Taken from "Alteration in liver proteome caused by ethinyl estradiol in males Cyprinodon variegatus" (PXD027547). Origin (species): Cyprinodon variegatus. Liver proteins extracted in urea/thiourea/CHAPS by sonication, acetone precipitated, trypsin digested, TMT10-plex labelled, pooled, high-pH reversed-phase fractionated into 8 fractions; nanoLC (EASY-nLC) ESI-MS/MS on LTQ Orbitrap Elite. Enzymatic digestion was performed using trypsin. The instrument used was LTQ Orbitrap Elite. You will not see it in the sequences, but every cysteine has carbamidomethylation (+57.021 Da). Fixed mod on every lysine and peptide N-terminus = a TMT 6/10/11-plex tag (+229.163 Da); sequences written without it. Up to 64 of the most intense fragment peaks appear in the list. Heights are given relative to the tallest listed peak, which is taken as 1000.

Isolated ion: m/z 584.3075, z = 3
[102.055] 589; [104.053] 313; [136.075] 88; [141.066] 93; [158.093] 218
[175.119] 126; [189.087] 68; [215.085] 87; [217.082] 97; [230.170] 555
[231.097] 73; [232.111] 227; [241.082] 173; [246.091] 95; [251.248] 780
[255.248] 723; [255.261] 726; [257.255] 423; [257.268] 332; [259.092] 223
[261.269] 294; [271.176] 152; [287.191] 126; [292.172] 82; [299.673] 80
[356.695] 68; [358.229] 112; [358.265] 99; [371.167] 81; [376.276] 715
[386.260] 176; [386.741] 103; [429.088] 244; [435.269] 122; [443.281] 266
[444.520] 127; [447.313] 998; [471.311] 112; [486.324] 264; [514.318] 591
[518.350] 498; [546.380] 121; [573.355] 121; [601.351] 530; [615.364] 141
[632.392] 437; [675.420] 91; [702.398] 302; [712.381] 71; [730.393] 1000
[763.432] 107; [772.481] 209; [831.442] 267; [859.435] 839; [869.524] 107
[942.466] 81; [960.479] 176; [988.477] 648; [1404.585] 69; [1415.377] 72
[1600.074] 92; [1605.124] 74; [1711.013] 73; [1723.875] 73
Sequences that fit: {"GVGASEEEMNAAK": "very high"}
PTMs: only the fixed ones
Molecular formula: C67[13C]8H125N17[15N]2O26S
Theoretical neutral mass: 1749.8973 Da
Explained intensity: 62%
From protein: Scinderin like b (A0A3Q2DR80)
Residues: 535-547
Organism: Cyprinodon variegatus
Measured neutral mass: 1749.901 Da
Matched peaks:
immonium E: 102.055
immonium M: 104.053
internal SE-CO: 189.087
internal SE: 217.082
cleaved tag: 230.170
internal EE-CO: 231.097
internal EE-H2O: 241.082
internal MN: 246.091
internal EE: 259.092
b1: 287.191
a2: 358.265
y1: 376.276
b2: 386.260
b3: 443.281
y2: 447.313
a4: 486.324
b4: 514.318
y3: 518.350
a5: 573.355
b5: 601.351
y4-NH3: 615.364
y4: 632.392
a6: 702.398
b6-H2O: 712.381
b6: 730.393
y5: 763.432
a7: 831.442
b7: 859.435
a8: 960.479
b8: 988.477